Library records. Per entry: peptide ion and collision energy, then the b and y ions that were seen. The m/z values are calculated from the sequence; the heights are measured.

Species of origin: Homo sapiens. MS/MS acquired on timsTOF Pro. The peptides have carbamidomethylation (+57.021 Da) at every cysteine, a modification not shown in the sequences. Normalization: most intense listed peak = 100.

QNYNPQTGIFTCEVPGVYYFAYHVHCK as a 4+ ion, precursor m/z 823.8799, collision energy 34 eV
307.1435: 73 "y2" / 444.2024: 45 "y3" / 520.2150: 22 "b4" / 531.2529: 87 "y8(2+)" /
680.3297: 10 "y5" / 745.3264: 38 "b6" / 772.3612: 68 "y12(2+)" / 820.8876: 100 "y13(2+)" /
870.4218: 43 "y14(2+)" / 903.3955: 50 "b8" / 914.4301: 39 "y7" / 934.9431: 22 "y15(2+)" /
1014.9584: 92 "y16(2+)" / 1016.4796: 47 "b9" / 1061.4985: 30 "y8" / 1065.4822: 64 "y17(2+)" /
1139.0165: 76 "y18(2+)" / 1163.5480: 29 "b10" / 1224.5619: 98 "y9" / 1387.6252: 10 "y10"

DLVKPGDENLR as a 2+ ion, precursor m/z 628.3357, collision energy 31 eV
229.1183: 20 "b2" / 328.1867: 32 "b3" / 531.2885: 20 "y4" / 553.3344: 13 "b5" /
646.3155: 28 "y5" / 703.3369: 22 "y6" / 800.3897: 100 "y7" / 928.4847: 26 "y8" /
1027.5531: 7 "y9"

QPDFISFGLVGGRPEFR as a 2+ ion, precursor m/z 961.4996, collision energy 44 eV
322.1874: 100 "y2" / 688.3301: 11 "b6" / 818.4268: 25 "y7" / 1030.5792: 39 "y9" /
1087.6007: 14 "y10" / 1600.8118: 9 "b15"

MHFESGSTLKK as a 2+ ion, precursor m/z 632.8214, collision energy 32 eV
269.1067: 42 "b2" / 275.2078: 69 "y2" / 416.1751: 77 "b3" / 545.2177: 24 "b4" /
632.2497: 80 "b5" / 633.3930: 12 "y6" / 720.4250: 55 "y7" / 849.4677: 58 "y8" /
877.3509: 35 "b8" / 990.4349: 14 "b9" / 996.5360: 100 "y9" / 1118.5299: 47 "b10" /
1133.5950: 55 "y10"